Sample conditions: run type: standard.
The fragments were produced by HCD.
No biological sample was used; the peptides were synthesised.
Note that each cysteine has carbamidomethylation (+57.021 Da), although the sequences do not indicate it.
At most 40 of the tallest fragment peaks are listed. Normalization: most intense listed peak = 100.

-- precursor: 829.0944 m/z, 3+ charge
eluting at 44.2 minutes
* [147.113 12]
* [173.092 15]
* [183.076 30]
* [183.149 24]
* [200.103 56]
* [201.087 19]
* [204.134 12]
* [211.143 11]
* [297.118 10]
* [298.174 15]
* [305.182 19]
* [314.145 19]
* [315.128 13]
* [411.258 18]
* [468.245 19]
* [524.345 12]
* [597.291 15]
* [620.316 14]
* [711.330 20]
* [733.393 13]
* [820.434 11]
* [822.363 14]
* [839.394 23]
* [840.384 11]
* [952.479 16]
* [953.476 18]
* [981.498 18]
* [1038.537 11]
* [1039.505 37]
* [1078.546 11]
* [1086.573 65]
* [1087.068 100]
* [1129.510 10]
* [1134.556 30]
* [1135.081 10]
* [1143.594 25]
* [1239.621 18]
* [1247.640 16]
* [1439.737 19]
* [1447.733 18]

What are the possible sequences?
AQNPLGSQHISLSLSLQNEYTGK (confident)

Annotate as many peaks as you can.
147.113: y1; 183.076: b2-NH3; 183.149: PL-CO internal; 200.103: b2; 204.134: y2; 211.143: PL internal; 297.118: b3-NH3; 305.182: y3; 314.145: b3; 468.245: y4; 597.291: y5; 620.316: y11²⁺; 711.330: y6; 822.363: y7-NH3; 839.394: y7; 952.479: y8; 953.476: y8+i; 981.498: y18²⁺; 1039.505: y9; 1086.573: y20²⁺; 1087.068: y20²⁺+i; 1135.081: y21-NH3²⁺; 1143.594: y21²⁺; 1239.621: y11; 1439.737: y13